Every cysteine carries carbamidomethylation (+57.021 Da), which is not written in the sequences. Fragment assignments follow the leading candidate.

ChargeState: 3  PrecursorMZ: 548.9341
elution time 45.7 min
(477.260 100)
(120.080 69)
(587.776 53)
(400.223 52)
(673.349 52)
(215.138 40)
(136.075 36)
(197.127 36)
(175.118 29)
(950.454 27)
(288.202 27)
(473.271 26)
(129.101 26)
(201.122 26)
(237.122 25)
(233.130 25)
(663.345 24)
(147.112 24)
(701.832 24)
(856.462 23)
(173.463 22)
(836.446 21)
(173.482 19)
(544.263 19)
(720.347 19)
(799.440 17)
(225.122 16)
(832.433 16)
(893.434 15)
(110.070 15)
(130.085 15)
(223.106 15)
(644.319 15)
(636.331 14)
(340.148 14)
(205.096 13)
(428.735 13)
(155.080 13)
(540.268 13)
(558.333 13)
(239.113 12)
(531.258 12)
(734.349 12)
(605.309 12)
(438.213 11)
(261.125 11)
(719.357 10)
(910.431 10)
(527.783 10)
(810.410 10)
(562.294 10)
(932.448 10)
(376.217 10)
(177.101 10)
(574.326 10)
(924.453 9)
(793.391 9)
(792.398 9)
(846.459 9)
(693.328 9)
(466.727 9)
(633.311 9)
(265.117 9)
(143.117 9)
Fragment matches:
y(1) +K	147.112
y(7)	673.349
y(8) +H	810.410
y(9) +N	924.453
y(10)^2 +Y	544.263
y(11)^2 +S	587.776
y(12)^2 +L	644.319
y(13)^2 +D	701.832
y(1)-H2O	129.101
y(1)-NH3	130.085
y(8)-H2O	792.398
y(8)-NH3	793.391
b(2)-H2O	225.122
b(3)-H2O	340.148
b(5)-H2O	540.268
a(2)	215.138
H immonium	110.070
Y immonium	136.075
Top hit: ELDLSYNHPGESGVK
P(correct): 0.99
Lower-ranked matches: none
PTMs: none
Calculated monoisotopic mass: 1643.7791 Da
Explained intensity: 31%
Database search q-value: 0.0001
Observed mass: 1643.780 Da
Order not fixed by the main ion series: E1-L2, P9-V14
Looks chimeric with: FGTETWGATK (2+, m/z 549.27): b(2) 205.096, y(4) 376.217, y(5) 562.294, y(6) 663.345, y(8) 893.434, y(9) 950.454

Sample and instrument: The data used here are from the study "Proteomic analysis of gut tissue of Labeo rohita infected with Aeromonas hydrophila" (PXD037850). Sample organism: Labeo rohita. Recorded for this sample: material: intestine tissue; treatment: vehicle (PBS injection); time: 48 hours post infection. The peptides come from proteins digested with trypsin. Tandem mass spectra were obtained on Orbitrap Fusion by means of HCD fragmentation.